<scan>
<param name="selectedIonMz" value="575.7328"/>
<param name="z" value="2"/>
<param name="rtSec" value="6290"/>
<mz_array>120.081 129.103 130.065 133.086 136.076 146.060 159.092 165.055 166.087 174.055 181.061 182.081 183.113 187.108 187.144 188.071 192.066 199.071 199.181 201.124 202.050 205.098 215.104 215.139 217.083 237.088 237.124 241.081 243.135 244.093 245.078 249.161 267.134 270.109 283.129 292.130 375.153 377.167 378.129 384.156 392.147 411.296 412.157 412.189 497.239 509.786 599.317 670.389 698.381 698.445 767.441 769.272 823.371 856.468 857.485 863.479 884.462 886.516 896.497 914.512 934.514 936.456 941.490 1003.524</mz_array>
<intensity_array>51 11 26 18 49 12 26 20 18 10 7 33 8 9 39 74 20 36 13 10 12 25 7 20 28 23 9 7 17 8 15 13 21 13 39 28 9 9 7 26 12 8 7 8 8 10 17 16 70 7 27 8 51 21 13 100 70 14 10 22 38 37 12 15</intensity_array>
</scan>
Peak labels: 182.08 -> y1, 283.13 -> y2, 245.08 -> b2, 392.15 -> b3, 769.27 -> b6, 217.08 -> a2, 120.08 -> Imm-F, 136.08 -> Imm-Y
Candidate peptides: {"DEFDDFVTY": "99%"}
Formula: C53H67N9O20 | Monoisotopic mass: 1149.4502 Da | Precursor error: +0.7 ppm | Cleavages seen: 5 of 8 | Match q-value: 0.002 | From protein: Rab11 family-interacting protein 3 (RAB11FIP3, O75154) | Location: 292-300 | Species: Homo sapiens

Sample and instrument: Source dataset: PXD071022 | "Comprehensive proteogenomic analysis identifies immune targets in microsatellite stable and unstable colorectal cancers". The material is from Homo sapiens. Sample conditions: material: primary tumor tissue (large intestine); clinical group: colorectal adenocarcinoma; extract: HLA class I peptides (W6/32 immunoprecipitation). The samples were not digested with a protease. Measured on Orbitrap Ascend.